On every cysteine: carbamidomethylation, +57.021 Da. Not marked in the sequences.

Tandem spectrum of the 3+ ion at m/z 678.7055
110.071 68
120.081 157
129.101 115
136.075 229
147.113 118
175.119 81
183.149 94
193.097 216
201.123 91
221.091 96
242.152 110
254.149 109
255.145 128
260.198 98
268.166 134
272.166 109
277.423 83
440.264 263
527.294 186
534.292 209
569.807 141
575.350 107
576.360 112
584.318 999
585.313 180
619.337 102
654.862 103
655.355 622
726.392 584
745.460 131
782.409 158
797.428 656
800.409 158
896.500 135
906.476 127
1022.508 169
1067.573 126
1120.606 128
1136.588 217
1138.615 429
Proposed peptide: LASLATDGAPLGAVAAAGSPAPR
Confidence: firm, 99%
Also possible: none found
Modified residues: none
Chemical formula: C88H148N26O29
Calculated mass: 2033.0906 Da
Mass error: +2.0 ppm
Protein: Uncharacterized protein (TGME49_212090, S8GEJ3)
Taxon: Toxoplasma gondii
Order not shown by the fragments: L1-A9, P10-G12, P20-P22
Peaks accounted for: y1+ +R at 175.119 | y4+ +PAP at 440.264 | y5+ +S at 527.294 | y6+ +G at 584.318 | y7+ +A at 655.355 | y8+ +A at 726.392 | y9+ +A at 797.428 | y10+ +V at 896.500 | b9+ at 800.409 | b12+ +PLG at 1067.573 | b13+ +A at 1138.615 | y2-NH3+ at 255.145 | b3-H2O+ at 254.149 | b9-H2O+ at 782.409 | b13-H2O+ at 1120.606 | internal SL at 201.123 | internal LGA at 242.152 | internal PLG at 268.166

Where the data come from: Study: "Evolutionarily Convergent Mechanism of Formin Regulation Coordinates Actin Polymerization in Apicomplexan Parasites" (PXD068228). The sample derives from Toxoplasma gondii ME49. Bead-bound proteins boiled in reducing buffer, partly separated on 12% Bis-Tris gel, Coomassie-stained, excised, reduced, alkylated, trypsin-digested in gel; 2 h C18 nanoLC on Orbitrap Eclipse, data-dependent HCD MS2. The peptides come from proteins digested with trypsin. Note that the instrument was Orbitrap Eclipse.